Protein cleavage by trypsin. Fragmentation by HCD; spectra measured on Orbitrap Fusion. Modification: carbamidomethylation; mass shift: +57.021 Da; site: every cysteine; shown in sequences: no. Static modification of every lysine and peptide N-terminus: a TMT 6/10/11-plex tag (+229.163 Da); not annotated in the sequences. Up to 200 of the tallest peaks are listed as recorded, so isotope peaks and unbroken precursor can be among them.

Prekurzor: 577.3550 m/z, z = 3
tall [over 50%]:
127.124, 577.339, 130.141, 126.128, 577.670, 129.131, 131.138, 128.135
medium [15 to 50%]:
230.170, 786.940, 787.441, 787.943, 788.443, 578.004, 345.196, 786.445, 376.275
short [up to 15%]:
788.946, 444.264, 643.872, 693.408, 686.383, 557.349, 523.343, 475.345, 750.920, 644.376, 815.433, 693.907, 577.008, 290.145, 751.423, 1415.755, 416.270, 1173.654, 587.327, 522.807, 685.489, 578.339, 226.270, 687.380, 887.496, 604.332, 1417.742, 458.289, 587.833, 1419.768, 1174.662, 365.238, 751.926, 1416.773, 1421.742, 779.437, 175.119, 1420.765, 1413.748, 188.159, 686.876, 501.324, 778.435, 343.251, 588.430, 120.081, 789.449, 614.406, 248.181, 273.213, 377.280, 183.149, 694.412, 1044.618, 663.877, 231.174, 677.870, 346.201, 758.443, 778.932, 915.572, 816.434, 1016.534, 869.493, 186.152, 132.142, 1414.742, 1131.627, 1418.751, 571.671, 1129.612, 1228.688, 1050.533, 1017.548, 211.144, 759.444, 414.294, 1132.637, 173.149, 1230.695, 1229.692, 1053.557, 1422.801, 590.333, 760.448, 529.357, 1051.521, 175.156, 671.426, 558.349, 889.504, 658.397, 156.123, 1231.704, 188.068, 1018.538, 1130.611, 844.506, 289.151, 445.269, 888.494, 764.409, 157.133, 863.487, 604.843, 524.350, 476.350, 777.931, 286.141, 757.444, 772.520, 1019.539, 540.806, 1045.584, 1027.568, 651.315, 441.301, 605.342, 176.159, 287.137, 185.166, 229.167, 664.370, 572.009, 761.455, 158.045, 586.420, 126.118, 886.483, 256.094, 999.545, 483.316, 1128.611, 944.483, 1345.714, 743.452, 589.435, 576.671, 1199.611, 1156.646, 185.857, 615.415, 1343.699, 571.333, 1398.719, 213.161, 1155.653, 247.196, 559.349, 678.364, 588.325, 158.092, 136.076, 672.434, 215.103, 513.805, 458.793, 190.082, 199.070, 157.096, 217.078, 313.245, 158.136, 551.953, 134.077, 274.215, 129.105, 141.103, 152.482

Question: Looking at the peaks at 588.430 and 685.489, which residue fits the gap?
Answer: The residue matching the gap of 97.059 is proline (P), residue mass 97.053.

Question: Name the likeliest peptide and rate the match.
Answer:
1. LASLGDTASPLVK (confident)

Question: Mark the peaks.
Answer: 127.124 = tag reporter | 130.141 = tag reporter | 126.128 = tag reporter | 129.131 = tag reporter | 131.138 = tag reporter | 128.135 = tag reporter | 230.170 = tag ion | 786.445 = b6 | 376.275 = y1 | 475.345 = y2 | 685.489 = y4 | 887.496 = b7 | 501.324 = b3 | 343.251 = b1 | 588.430 = y3 | 614.406 = b4 | 377.280 = y1 isotope | 231.174 = tag ion isotope | 869.493 = b7-H2O | 132.142 = tag reporter isotope | 571.671 = precursor-NH3^3+ | 414.294 = b2 | 671.426 = b5 | 889.504 = b7 2nd isotope | 888.494 = b7 isotope | 476.350 = y2 isotope | 772.520 = y5 | 1045.584 = b9 | 1027.568 = b9-H2O | 572.009 = precursor-NH3^3+ isotope | 126.118 = tag reporter | 483.316 = b3-H2O | 589.435 = y3 isotope | 615.415 = b4 isotope | 672.434 = b5 isotope

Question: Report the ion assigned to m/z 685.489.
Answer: m/z 685.489 represents y4, namely the last 4 residues (PLVK), charge 1+.

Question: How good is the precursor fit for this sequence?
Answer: With a calculated m/z of 577.3537, the error comes to +2.3 ppm.

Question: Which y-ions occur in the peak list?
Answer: y1, y2, y3, y4 and y5.

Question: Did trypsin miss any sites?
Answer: No, none.